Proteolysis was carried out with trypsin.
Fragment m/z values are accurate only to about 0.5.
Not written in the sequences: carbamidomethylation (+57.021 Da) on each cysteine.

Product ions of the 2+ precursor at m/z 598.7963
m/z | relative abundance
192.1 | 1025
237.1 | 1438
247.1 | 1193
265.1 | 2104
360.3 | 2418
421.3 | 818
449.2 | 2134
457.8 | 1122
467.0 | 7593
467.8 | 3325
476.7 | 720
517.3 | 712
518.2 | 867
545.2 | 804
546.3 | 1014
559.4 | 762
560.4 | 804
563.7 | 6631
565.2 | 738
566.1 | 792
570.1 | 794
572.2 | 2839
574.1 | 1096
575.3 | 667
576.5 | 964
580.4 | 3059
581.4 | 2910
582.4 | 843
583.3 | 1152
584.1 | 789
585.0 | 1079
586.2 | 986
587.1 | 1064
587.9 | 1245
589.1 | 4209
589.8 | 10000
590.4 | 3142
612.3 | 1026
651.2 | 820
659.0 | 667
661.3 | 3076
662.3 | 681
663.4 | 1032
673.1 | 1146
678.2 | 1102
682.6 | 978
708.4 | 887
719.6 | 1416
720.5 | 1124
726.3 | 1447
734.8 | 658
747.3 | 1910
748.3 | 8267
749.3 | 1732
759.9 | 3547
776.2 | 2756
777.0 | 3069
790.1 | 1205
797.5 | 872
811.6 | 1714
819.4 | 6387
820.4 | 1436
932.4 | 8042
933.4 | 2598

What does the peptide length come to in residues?
10 residues in total.

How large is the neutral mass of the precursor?
Computed: 1195.578 Da. Method: (m/z − 1.00728) × 2.

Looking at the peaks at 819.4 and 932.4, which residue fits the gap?
The spacing of 113.0 matches leucine or isoleucine (L/I), whose residue mass is 113.1.

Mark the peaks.
ion	m/z
a2+	237.1
b2-H2O+	247.1
b2+	265.1
b3-H2O+	360.3
b4+	449.2
y8++	467.0
y9++	517.3
b5-H2O+	518.2
y4+	546.3
prec-H2O++	589.8
b6+	651.2
y5+	661.3
y5+ isotope	662.3
y6+	748.3
y6+ isotope	749.3
y7+	819.4
y7+ isotope	820.4
y8+	932.4
y8+ isotope	933.4

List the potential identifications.
YTLASDEIER
Est. probability: 90%

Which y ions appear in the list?
y4, y5, y6, y7, y8 and y9.

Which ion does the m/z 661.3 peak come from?
m/z 661.3 = y5+; the last 5 residues (DEIER), charge 1+.

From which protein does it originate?
TBC1 domain family member 9 (CGI_10007807, K1PRS7), residues 545 to 554; number of other genes with the same peptide: 1.

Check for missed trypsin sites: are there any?
It has none.